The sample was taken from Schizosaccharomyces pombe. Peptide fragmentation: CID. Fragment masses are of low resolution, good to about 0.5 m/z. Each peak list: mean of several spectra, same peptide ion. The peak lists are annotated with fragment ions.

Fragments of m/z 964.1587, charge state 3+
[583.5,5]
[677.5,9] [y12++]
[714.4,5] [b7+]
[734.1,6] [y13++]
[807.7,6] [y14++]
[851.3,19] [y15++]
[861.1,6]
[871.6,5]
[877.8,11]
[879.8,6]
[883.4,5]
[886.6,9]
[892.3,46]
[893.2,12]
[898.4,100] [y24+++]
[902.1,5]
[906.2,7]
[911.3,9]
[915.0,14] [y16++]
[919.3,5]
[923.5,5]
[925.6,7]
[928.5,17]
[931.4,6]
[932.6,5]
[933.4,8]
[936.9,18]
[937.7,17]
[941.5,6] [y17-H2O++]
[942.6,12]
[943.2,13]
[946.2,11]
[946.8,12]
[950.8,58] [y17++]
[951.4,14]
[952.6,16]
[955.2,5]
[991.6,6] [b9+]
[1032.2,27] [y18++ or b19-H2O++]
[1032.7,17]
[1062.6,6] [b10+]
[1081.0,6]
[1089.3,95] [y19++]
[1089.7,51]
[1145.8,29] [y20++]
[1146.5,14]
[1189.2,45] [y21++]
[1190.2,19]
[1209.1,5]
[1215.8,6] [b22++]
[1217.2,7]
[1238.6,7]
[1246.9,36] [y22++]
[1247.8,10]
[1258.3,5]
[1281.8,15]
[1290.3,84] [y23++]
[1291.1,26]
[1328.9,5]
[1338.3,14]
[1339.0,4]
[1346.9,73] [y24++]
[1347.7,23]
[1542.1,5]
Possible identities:
1. VVLSDSINYAQSM(+15.99)LSTQLNHLVAENK 0.99
PTMs: oxidation on M13; Elemental formula: C124H204N34O43S; Monoisotopic mass: 2889.4542 Da; Bonds covered: 13 of 25; Source protein: Replication factor A protein 1 (ssb1, Q92372); Residues: 49-74; Organism: Schizosaccharomyces pombe; Order not fixed by the main ion series: N8-Y9, S15-V22, A23-K26